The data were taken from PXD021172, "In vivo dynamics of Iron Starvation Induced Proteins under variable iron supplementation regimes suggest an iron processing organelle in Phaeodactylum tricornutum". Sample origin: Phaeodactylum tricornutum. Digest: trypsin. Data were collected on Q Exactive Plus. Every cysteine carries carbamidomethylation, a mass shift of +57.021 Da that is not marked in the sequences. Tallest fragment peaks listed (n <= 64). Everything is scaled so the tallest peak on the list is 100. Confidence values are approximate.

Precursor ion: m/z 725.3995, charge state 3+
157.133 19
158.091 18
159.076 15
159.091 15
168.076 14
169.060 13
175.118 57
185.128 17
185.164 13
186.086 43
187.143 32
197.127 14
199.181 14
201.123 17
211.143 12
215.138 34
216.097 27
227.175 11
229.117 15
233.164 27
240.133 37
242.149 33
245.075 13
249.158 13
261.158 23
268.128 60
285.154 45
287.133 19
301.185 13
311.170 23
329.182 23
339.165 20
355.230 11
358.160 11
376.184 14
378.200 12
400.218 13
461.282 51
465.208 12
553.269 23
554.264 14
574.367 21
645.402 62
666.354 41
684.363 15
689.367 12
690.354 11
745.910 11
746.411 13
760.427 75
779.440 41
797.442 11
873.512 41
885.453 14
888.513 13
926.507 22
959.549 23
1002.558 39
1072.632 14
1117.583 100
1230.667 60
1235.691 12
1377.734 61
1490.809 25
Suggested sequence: QGVASGAILFIDEIDAIGTKR (confidence 99%)
Elemental formula: C96H160N26O31 | Mass error: +1.1 ppm | Share of listed intensity explained: 79% | Protein: AAA+ ATPase domain-containing protein (PHATRDRAFT_9090, B7FRC7) | Position in protein: 267-287 | Measured neutral mass: 2173.177 Da
Assignments: y10 at 1117.583 | y7 at 760.427 | y6 at 645.402 | y12 at 1377.734 | y11 at 1230.667 | b3-NH3 at 268.128 | y1 at 175.118 | y4 at 461.282 | b3 at 285.154 | b2 at 186.086 | y8 at 873.512 | b9-H2O at 779.440 | b8-H2O at 666.354 | y9 at 1002.558 | int. GAI at 242.149 | int. LF-CO at 233.164 | int. ASG at 216.097 | y13 at 1490.809 | b7-H2O at 553.269 | int. LF at 261.158 | int. SGAI at 329.182 | b10-H2O at 926.507 | y5 at 574.367 | b4-NH3 at 339.165 | int. ASGA at 287.133 | int. AI-CO at 157.133 | a2 at 158.091 | int. AI at 185.128 | int. ID-CO at 201.123 | int. AS at 159.076 | b8 at 684.363 | int. ID at 229.117 | b2-H2O at 168.076 | int. FID at 376.184 | int. IL-CO at 199.181 | int. DE at 245.075 | y13 2+ isotope at 746.411 | b2-NH3 at 169.060 | y12 2+ at 689.367 | y13 2+ at 745.910 | int. IL at 227.175 | int. IDE at 358.160 | int. GAIL at 355.230 | b9 at 797.442
Probably co-isolated: TLYIADTLLGLTR/2 at m/z 725.42, with b2 at 215.138 | b3 at 378.200 | y8 at 888.513 | y9 at 959.549 | y10 at 1072.632 | y11 at 1235.691